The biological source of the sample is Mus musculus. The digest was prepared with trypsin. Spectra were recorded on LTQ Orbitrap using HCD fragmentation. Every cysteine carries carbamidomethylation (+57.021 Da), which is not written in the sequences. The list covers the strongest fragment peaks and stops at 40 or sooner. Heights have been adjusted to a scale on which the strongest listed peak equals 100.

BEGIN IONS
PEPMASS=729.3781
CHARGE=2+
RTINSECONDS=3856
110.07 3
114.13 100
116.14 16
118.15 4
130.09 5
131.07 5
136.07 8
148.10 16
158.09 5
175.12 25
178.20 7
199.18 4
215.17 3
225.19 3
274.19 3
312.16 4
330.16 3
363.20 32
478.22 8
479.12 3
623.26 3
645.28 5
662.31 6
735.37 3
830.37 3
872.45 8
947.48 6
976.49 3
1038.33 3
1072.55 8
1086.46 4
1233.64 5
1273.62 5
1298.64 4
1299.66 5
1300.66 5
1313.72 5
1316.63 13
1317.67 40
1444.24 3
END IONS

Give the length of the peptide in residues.
13 residues.

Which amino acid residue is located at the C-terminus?
Residue: arginine (R).

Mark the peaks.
{"y(1) +R": 175.12, "y(3) +ST": 363.20, "y(4) +D": 478.22, "y(6) +PS": 662.31, "y(8) +PI": 872.45, "y(10) +VT": 1072.55, "y(12) +ED": 1316.63, "y(1)-NH3": 158.09, "y(6)-NH3": 645.28, "y(12)-H2O": 1298.64, "a(1)": 114.13}

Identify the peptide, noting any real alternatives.
(+28.03)-IEDVTPIPSDSTR
Confidence: fairly high

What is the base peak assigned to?
What appears at m/z 114.13 is a(1), namely the first residue (I), charge 1+, minus CO.

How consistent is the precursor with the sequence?
The deviation from the calculated m/z of 729.3777 is +0.5 ppm.